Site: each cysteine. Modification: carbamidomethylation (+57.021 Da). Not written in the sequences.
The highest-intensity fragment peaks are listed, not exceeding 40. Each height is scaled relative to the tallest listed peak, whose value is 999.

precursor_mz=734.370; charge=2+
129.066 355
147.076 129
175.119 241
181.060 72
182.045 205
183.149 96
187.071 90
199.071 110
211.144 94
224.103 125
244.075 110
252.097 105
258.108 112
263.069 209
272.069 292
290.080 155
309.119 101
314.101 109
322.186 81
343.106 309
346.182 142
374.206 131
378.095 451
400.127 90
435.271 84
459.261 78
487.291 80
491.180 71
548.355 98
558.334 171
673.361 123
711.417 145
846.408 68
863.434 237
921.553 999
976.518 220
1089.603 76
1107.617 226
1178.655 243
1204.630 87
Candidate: ECAGEPLYLLFR 0.99
Modifications: only the fixed ones
Elemental formula: C67H102N16O19S
Calculated monoisotopic mass: 1466.7228 Da
Cleavages seen: 8 of 11
Measured neutral mass: 1466.725 Da
Order not fixed by the main ion series: E1-C2, G4-E5, P6-L7
Ion assignments:
m/z 921.55: y7
m/z 129.07: AG internal
m/z 343.11: b3-H2O
m/z 272.07: b2-H2O
m/z 1178.66: y10
m/z 175.12: y1
m/z 1107.62: y9
m/z 290.08: b2
m/z 711.42: y5
m/z 374.21: PLY internal
m/z 258.11: AGE internal
m/z 548.36: y4
m/z 183.15: PL-CO internal
m/z 211.14: PL internal
m/z 187.07: GE internal
m/z 400.13: b4-H2O
m/z 435.27: y3
m/z 322.19: y2
m/z 487.29: PLYL internal
m/z 1089.60: y9-H2O

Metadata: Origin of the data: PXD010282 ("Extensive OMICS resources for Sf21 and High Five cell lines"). The study's record names Spodoptera frugiperda and Trichoplusia ni. Experimental condition: strain: Sf21; material: cells; extract: tryptic peptides, high pH reversed-phase prefractionated; method: MaxQuant Andromeda peak list, HCD FTMS. Digestion protease: trypsin. The software merged each recognised isotope cluster into one peak at charge 1.